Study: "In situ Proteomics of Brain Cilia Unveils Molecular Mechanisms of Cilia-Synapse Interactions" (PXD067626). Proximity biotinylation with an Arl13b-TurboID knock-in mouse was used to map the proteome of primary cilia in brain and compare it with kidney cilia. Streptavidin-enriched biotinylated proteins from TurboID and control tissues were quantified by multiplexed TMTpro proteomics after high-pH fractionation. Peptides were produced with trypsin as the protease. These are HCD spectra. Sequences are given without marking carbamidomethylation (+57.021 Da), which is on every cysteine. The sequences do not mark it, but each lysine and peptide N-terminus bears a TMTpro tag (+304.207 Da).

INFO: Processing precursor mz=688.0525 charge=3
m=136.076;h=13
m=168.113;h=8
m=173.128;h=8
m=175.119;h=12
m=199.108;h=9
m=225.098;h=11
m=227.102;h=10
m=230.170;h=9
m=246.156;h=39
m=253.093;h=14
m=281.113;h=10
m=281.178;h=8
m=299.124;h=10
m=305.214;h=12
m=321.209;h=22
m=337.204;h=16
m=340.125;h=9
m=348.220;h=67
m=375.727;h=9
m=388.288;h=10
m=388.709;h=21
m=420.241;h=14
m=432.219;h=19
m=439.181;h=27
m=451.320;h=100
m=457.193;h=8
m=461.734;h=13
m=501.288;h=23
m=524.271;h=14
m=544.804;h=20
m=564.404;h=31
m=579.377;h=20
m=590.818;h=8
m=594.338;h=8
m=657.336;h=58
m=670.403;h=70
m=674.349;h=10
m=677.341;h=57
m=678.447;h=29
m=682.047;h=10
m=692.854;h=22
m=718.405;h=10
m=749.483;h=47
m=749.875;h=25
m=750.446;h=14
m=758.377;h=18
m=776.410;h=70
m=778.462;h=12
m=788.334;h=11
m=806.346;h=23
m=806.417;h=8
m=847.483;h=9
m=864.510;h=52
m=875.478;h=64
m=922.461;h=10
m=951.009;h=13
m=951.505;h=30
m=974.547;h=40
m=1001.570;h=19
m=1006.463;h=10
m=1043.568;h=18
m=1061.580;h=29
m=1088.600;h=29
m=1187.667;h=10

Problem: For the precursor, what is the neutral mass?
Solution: Neutral mass = 3 × (m/z − 1.00728) = 2061.136 Da.

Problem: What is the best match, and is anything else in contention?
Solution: DEQVVVSHDANLK, probability 0.99

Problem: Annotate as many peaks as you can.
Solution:
451.320	y1+
776.410	b4+
875.478	b5+
657.336	b9++
677.341	b3+
864.510	y5+
749.483	y4+
974.547	b6+
564.404	y2+
1088.600	y7+
1061.580	b7+
678.447	y3+
749.875	b11++
501.288	y6++
692.854	b10++
544.804	y7++
1001.570	y6+
1043.568	b7-H2O+
253.093	int. HD
420.241	b1+
305.214	intact tag
225.098	int. SH
682.047	precursor-H2O+++
1187.667	y8+
847.483	y5-NH3+
340.125	int. SHD
806.417	b12++
590.818	b8-H2O++
594.338	y8++